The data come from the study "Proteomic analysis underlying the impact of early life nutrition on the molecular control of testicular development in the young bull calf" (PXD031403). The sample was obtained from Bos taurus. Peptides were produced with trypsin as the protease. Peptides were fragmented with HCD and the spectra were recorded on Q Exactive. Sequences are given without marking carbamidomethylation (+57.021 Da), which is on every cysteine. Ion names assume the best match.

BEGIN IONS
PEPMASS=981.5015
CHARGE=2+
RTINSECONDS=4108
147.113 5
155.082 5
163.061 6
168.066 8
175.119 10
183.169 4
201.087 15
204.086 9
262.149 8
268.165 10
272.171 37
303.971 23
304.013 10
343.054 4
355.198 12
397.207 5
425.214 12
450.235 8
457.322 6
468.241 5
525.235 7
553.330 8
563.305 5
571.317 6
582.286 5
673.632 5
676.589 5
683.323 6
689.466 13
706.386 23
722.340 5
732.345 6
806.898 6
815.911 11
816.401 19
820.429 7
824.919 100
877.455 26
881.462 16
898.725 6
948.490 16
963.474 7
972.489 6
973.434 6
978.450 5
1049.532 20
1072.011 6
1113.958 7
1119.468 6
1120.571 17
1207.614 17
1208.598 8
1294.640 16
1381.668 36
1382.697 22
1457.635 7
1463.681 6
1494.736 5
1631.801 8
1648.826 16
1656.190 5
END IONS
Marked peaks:
824.919,y(17)++
1381.668,y(14)+
877.455,y(8)+
706.386,y(6)+
1049.532,y(10)+
816.401,y(17)-NH3++
1207.614,y(12)+
1120.571,y(11)+
948.490,y(9)+
881.462,y(18)++
1294.640,y(13)+
1648.826,y(17)+
201.087,b(2)+
425.214,y(3)+
355.198,int PGLS
815.911,y(17)-H2O++
175.119,y(1)+
268.165,int LPG
450.235,b(5)-H2O+
1631.801,y(17)-NH3+
262.149,y(2)+
820.429,y(7)+
972.489,parent-H2O++
468.241,b(5)+
1494.736,y(15)+
155.082,int PG
Best hit: EALPGLSSSATAGNPALYSR (prob. 0.99)
Formula: C84H136N24O30
Precursor error: +1.5 ppm
Explained intensity: 61%
Cleavages seen: 15 of 19
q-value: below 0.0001
Protein's organism: Bos taurus